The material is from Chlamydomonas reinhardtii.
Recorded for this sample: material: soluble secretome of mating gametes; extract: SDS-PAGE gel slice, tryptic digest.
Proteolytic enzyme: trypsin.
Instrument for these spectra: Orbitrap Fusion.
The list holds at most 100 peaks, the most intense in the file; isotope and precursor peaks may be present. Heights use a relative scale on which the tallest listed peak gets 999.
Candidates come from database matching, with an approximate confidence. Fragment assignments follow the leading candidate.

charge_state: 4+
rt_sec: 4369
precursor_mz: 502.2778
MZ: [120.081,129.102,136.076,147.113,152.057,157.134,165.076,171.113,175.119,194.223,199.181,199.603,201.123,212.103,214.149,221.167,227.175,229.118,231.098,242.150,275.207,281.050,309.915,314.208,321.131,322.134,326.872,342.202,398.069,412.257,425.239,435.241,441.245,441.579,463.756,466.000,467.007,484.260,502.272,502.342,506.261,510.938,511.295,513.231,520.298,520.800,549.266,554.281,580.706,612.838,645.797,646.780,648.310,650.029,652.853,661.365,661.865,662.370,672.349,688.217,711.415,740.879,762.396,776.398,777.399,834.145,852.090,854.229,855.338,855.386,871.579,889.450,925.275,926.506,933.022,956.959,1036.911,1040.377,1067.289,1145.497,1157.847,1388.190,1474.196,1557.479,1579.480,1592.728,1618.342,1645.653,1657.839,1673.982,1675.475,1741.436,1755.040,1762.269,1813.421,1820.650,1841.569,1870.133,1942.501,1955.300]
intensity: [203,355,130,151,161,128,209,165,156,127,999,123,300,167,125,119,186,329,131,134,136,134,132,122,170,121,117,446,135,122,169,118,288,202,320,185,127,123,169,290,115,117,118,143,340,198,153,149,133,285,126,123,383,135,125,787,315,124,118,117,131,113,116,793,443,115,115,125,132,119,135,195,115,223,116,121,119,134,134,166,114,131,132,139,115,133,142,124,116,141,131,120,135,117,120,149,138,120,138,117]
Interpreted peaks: y1-18 at 129.102, y1 at 147.113, a2 at 201.123, b2 at 229.118, y2 at 275.207, a3 at 314.208, b3 at 342.202, y12(3+) at 441.245, y12(3+) isotope at 441.579, y8(2+) at 463.756, y13(3+) at 484.260, y9-18(2+) at 511.295, y9(2+) at 520.298, y9(2+) isotope at 520.800, y11(2+) at 612.838, y12-17(2+) at 652.853, y12(2+) at 661.365, y12(2+) isotope at 661.865, y12(2+) 2nd isotope at 662.370, y6 at 711.415, y8 at 926.506
Leading candidate: IDLITEPNAISQHDAIKK (0.99)
Chemical formula: C88H148N24O29
Mass error: -1.2 ppm
Share of listed intensity explained: 30%
Source protein: Elongation factor Tu, chloroplastic (CHLRE_02g098450v5, A8I232)
Residues: 183-200
Protein's organism: Chlamydomonas reinhardtii
Neutral mass: 2005.082 Da